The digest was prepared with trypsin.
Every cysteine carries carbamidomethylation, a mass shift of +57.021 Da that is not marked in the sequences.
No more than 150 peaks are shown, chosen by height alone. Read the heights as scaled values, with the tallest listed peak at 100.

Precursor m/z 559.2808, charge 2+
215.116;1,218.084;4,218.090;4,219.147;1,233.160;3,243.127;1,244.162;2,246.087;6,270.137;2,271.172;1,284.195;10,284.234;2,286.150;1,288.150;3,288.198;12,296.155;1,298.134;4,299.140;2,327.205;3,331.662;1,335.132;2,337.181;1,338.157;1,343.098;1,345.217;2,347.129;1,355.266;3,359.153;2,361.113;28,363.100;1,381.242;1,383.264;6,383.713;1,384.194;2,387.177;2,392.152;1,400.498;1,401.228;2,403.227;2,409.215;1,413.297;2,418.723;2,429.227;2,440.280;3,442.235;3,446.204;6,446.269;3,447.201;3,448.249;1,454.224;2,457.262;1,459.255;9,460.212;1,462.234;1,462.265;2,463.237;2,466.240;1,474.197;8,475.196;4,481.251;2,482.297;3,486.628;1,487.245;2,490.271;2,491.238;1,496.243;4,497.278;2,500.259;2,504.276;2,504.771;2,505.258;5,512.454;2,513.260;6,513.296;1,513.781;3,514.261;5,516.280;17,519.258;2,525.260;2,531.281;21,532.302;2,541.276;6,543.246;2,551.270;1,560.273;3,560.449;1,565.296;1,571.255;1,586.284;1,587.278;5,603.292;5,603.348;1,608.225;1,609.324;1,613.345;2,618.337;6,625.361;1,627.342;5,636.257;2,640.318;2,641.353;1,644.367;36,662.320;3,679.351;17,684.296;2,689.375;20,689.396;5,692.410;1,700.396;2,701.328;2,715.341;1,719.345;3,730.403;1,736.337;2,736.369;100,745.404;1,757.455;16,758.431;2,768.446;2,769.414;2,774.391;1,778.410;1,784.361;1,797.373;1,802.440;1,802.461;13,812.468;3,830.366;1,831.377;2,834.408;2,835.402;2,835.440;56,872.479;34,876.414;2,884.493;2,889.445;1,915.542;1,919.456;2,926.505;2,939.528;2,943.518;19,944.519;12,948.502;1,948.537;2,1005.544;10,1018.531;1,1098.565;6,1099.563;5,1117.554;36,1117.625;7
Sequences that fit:
* (carb)-MADILQDIR, 85%
* something unlisted, 15%
Modified residues: carbamylation on the N-terminus; Molecular formula: C46H80N14O16S; Theoretical neutral mass: 1116.5597 Da; Intensity explained: 33%; Bonds covered: 7 of 8; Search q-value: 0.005; Order not shown by the fragments: I8-R9
Fragment annotation:
| m/z | ion |
|---|---|
| 1117.55 | prec |
| 644.37 | y5 |
| 872.48 | y7 |
| 361.11 | b3 |
| 531.28 | y4 |
| 943.52 | y8 |
| 757.46 | y6 |
| 288.20 | y2 |
| 944.52 | y8 isotope |
| 474.20 | b4 |
| 446.20 | a4 |
| 246.09 | b2 |
| 587.28 | b5 |
| 627.34 | y5-NH3 |
| 218.09 | a2 |
| 926.51 | y8-NH3 |
| 403.23 | y3 |
| 715.34 | b6 |
| 830.37 | b7 |
| 343.10 | b3-H2O |
| 271.17 | y2-NH3 |